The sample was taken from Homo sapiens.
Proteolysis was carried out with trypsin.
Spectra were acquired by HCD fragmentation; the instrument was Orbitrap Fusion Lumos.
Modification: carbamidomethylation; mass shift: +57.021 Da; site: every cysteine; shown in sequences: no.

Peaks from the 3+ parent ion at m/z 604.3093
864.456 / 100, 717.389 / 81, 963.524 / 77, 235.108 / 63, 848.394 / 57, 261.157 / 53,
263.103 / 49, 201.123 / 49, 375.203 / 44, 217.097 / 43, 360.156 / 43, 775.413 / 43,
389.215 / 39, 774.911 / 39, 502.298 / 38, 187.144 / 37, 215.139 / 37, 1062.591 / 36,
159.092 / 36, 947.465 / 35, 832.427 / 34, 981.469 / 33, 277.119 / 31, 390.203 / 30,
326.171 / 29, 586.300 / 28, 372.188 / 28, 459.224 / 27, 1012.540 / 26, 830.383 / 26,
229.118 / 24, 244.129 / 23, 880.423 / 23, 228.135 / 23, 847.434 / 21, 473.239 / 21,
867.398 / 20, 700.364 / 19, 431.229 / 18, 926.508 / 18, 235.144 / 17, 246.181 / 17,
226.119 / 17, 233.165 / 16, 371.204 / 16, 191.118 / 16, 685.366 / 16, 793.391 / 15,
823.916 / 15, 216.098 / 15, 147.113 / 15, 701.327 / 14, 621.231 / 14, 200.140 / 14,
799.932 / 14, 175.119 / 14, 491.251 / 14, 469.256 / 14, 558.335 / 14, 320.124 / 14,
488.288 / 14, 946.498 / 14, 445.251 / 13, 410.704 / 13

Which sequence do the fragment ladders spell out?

For the precursor at m/z 604.3093 in charge state 3+, the neutral mass is 1809.906 Da.

Stepping through the y ions from the C-terminus, beginning from water plus a proton (19.018):
y1 147.113: +128.095 = K
y ion 261.157: +114.044 = a gap consistent with N, or G + G
y ion 389.215: +128.058 = Q
y ion 502.298: +113.083 = L/I
y ion 717.389: +215.091 = tentatively N + T, or Q + S, order unknown
y ion 864.456: +147.067 = F
y ion 963.524: +99.068 = V
y ion 1062.591: +99.067 = V
The whole peptide (MH+) lies 748.32 above the last y ion, matching residues not identified by this step

b series from the N-terminal end, starting value H+ (1.007):
b2 263.103: +262.096 = tentatively D + F, or M + M, order unknown
b3 320.124: +57.021 = G
b5 621.231: +301.107 = tentatively D + W, order unknown
b7 848.394: +227.163 = tentatively K + V, order unknown
b8 947.465: +99.071 = V

The complement of y 1062.591 lies 128.10 from b 621.231: K

Sequence with mass gaps: <gap 262.096>G<gap 301.107>KVVF<gap 215.091>LQ<gap 114.044>K. Mass does not tell L from I, so L stands for either.

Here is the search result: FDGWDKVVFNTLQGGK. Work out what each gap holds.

262.096: FD, 262.095 by calculation
301.107: WD, 301.106 by calculation
215.091: NT, 215.091 by calculation
114.044: GG, 114.043 by calculation
The peptide's calculated mass is 1809.905 Da.

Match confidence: 99%
Peak identities:
  147.113 y_1+ +K
  261.157 y_3+ +GG
  389.215 y_4+ +Q
  502.298 y_5+ +L
  717.389 y_7+ +NT
  864.456 y_8+ +F
  963.524 y_9+ +V
  1062.591 y_10+ +V
  774.911 y_14++
  832.427 y_15++ +D
  263.103 b_2+ +FD
  320.124 b_3+ +G
  621.231 b_5+ +WD
  848.394 b_7+ +KV
  947.465 b_8+ +V
  244.129 y_3-NH3+
  371.204 y_4-H2O+
  372.188 y_4-NH3+
  700.364 y_7-NH3+
  847.434 y_8-NH3+
  946.498 y_9-NH3+
  830.383 b_7-H2O+
  235.108 a_2+
  187.144 TL-CO internal
  215.139 TL internal
  216.098 NT internal
  159.092 imm. W
  775.413 y_14++ iso1